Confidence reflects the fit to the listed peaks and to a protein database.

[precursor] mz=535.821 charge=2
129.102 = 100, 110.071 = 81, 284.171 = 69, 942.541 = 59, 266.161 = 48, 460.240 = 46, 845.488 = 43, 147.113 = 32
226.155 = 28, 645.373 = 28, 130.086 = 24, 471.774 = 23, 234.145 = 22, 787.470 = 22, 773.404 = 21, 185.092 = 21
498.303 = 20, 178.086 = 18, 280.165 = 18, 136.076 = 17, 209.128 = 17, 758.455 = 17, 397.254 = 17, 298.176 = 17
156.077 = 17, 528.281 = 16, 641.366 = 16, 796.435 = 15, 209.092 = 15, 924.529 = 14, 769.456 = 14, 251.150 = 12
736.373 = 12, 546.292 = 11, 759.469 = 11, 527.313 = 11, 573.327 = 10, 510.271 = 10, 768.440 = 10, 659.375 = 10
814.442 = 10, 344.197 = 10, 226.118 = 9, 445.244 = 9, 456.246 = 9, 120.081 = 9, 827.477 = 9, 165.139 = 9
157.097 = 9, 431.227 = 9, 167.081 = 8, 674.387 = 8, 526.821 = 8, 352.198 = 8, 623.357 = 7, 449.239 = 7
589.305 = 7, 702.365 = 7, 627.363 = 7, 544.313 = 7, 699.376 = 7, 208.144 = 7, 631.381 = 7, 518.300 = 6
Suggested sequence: KPSIFTLHK - 0.99
Chemical formula: C51H83N13O12 | Monoisotopic mass: 1069.6284 Da | Cleavages seen: 8 of 8 | Precursor neutral mass: 1069.627 Da | Order taken from the database: none
Fragment matches: immonium H 110.071; immonium F 120.081; y1-H2O 129.102; y1-NH3 130.086; y1 147.113; int. PS-CO 157.097; int. PS-H2O 167.081; int. PS 185.092; b2-H2O 208.144; b2-NH3 209.128; b2 226.155; int. LH 251.150; y2-H2O 266.161; int. PSI-H2O 280.165; y2 284.171; int. PSI 298.176; int. TLH 352.198; y3 397.254; int. PSIF 445.244; int. SIFT 449.239; y8++ 471.774; y4 498.303; p-H2O++ 526.821; p-NH3++ 527.313; int. PSIFT 546.292; y5-H2O 627.363; y5 645.373; int. PSIFTL 659.375; b6 674.387; y6 758.455; b7-H2O 769.456; b7 787.470; y7-H2O 827.477; y7 845.488; b8 924.529; y8 942.541

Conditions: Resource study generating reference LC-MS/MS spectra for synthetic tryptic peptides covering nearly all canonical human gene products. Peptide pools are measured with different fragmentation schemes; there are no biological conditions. Recorded for this sample: run type: standard. The fragments were produced by HCD. Source: synthetic peptides.